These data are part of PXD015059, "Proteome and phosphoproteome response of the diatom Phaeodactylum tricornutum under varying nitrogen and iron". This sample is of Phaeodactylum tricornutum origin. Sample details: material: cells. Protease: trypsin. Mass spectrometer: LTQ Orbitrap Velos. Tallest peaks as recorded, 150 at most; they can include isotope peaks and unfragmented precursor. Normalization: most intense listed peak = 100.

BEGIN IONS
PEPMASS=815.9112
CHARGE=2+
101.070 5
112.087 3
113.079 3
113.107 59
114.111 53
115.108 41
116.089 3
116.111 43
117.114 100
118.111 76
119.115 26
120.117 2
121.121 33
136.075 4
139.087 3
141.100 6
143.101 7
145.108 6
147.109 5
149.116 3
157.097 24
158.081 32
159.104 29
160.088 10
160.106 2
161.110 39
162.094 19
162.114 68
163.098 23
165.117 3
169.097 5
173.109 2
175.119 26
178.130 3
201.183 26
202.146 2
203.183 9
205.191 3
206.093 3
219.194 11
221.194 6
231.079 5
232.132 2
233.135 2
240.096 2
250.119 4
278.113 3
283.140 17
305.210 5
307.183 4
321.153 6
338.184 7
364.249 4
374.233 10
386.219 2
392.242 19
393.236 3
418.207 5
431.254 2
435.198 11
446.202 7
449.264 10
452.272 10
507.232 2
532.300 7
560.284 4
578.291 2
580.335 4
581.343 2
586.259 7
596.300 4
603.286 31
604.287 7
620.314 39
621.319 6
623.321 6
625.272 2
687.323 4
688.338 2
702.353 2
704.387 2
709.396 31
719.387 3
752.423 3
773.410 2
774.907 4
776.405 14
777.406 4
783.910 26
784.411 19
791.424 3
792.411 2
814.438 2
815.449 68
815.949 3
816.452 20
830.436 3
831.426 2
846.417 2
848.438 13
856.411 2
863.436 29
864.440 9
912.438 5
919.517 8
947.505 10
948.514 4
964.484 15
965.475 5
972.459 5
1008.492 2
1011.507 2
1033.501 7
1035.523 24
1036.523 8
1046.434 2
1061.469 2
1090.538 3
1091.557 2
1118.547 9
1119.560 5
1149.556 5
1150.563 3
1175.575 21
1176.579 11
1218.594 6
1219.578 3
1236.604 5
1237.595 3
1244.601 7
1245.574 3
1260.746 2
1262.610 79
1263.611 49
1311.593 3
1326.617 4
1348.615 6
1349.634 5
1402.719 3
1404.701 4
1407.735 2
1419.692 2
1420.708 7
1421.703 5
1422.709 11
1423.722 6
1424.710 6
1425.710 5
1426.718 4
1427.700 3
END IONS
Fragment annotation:
y_1+ +R	175.119
y_2+ +Y	338.184
y_5+ +PAN	620.314
y_6+ +V	719.387
y_7+ +G	776.405
y_8+ +S	863.436
y_9+ +T	964.484
y_10+ +A	1035.523
b_1+ +[iTRAQ8plex]-S	392.242
b_2+ +G	449.264
b_3+ +M[Oxidation]	596.300
b_7+	912.438
b_8+ +V	1011.507
y_2-NH3+	321.153
y_3-NH3+	435.198
y_5-NH3+	603.286
y_6-NH3+	702.353
y_8-NH3+	846.417
y_12-CH4SO+	1175.575
b_2-H2O+	431.254
b_3-CH4SO+	532.300
b_3-H2O+	578.291
b_5-CH4SO+	704.387
b_6-CH4SO+	791.424
b_7-CH4SO+	848.438
b_8-CH4SO+	947.505
a_1+	364.249
precursor-CH4SO++	783.910
PAN internal	283.140
PANY internal	446.202
immonium R-NH3	112.087
immonium Y	136.075
tag ion	305.210
tag reporter	113.107
tag reporter	114.111
tag reporter	115.108
tag reporter	116.111
tag reporter	117.114
tag reporter	118.111
tag reporter	119.115
tag reporter	120.117
tag reporter	121.121
y_5-NH3+ iso1	604.287
y_5+ iso1	621.319
y_7+ iso1	777.406
precursor-CH4SO++ iso1	784.411
y_8+ iso1	864.440
b_8-CH4SO+ iso1	948.514
y_10+ iso1	1036.523
y_12-CH4SO+ iso1	1176.579
Leading candidate: [iTRAQ8plex]-SGM[Oxidation]ATSGVPANYR
Confidence: 99%
Chemical formula: C61[13C]7H111N20[15N]O23S
Error: -0.6 ppm
Backbone bonds with an ion: 10 of 12
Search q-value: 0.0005
Precursor neutral mass: 1629.808 Da
Stretches of unproven order: P9-N11